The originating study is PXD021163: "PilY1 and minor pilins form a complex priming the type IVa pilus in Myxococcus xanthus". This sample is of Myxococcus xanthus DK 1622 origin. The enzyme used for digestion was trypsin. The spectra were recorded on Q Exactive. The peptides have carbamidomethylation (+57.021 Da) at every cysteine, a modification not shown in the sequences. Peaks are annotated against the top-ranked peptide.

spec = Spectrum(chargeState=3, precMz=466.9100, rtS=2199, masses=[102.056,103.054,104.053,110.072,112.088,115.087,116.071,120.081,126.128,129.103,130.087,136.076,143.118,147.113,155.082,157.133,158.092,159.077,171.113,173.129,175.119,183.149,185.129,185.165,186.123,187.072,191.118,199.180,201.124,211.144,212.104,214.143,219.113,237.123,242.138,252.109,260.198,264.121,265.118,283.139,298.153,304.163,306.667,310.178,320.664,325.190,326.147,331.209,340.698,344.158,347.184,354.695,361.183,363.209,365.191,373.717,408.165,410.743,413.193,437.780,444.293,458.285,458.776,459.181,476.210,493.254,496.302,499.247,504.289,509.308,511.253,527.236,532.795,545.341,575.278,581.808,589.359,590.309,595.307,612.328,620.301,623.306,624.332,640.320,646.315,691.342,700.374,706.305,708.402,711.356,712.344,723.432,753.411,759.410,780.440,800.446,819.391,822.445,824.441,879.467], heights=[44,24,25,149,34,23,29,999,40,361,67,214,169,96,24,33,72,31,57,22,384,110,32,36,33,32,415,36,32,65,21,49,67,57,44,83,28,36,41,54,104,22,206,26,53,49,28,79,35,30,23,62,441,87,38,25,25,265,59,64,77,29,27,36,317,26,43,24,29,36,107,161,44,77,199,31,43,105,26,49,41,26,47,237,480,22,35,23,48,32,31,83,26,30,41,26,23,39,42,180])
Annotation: 175.12: y1 +R | 304.16: y2 +E | 361.18: y3 +G | 476.21: y4 +D | 575.28: y5 +V | 646.32: y6 +A | 413.19: b3 +FQH | 527.24: b4 +N | 264.12: b4²⁺ | 640.32: b5 +L | 320.66: b5²⁺ | 753.41: b6 +I | 824.44: b7 +A | 158.09: y1-NH3 | 344.16: y3-NH3 | 459.18: y4-NH3 | 612.33: a5 | 143.12: internal AV-CO | 157.13: internal IA-CO | 159.08: internal GE-CO | 171.11: internal AV | 185.13: internal IA | 187.07: internal GE | 252.11: internal HN | 365.19: internal HNL | 493.25: internal QHNL | 102.06: imm E | 110.07: imm H | 112.09: imm R-NH3 | 120.08: imm F
Peptide: FQHNLIAVDGER [confident, 99%]
Modifications: none; Chemical formula: C61H95N19O19; Precursor error: +2.1 ppm; Intensity explained: 49%; Cleavages seen: 9 of 11; From protein: FAD/NAD(P)-binding domain-containing protein (MXAN_0181, Q1DFV9); Position in protein: 261-272; Neutral mass: 1397.708 Da; Order not shown by the fragments: F1-H3